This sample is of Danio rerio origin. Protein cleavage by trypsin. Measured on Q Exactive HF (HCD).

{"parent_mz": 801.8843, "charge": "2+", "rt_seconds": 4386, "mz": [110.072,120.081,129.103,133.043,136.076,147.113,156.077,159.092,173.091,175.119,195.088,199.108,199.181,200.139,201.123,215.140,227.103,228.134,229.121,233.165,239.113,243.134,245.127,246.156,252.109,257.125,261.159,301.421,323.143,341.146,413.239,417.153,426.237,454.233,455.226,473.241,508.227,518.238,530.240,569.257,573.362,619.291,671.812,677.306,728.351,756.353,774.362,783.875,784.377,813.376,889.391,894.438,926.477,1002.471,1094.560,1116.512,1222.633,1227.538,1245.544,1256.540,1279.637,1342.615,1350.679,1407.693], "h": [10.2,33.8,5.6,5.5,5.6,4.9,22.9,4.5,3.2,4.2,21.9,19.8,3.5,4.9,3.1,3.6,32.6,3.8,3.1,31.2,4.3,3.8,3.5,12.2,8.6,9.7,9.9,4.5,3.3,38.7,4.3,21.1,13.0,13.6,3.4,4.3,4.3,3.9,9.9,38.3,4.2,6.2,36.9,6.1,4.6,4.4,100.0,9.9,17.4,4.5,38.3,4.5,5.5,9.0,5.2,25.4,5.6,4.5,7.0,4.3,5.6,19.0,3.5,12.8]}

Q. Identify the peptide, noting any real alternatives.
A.
#1 FLPENIDPFLC(cam)TH [99%]

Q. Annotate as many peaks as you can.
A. 156.077 -> y1, 257.125 -> y2, 417.153 -> y3, 530.240 -> y4, 677.306 -> y5, 774.362 -> y6, 889.391 -> y7, 1002.471 -> y8, 1116.512 -> y9, 1245.544 -> y10, 1342.615 -> y11, 671.812 -> y11^2, 728.351 -> y12^2, 261.159 -> b2, 926.477 -> b8, 239.113 -> y2-H2O, 756.353 -> y6-H2O, 1227.538 -> y10-H2O, 233.165 -> a2, 199.108 -> internal PE-CO, 200.139 -> internal NI-CO, 227.103 -> internal PE, 228.134 -> internal NI, 245.127 -> internal PF, 341.146 -> internal PEN, 454.233 -> internal LPEN, 473.241 -> internal IDPF, 569.257 -> internal PENID, 619.291 -> internal PFLC(cam)T, 110.072 -> imm. H, 120.081 -> imm. F, 133.043 -> imm. C(cam)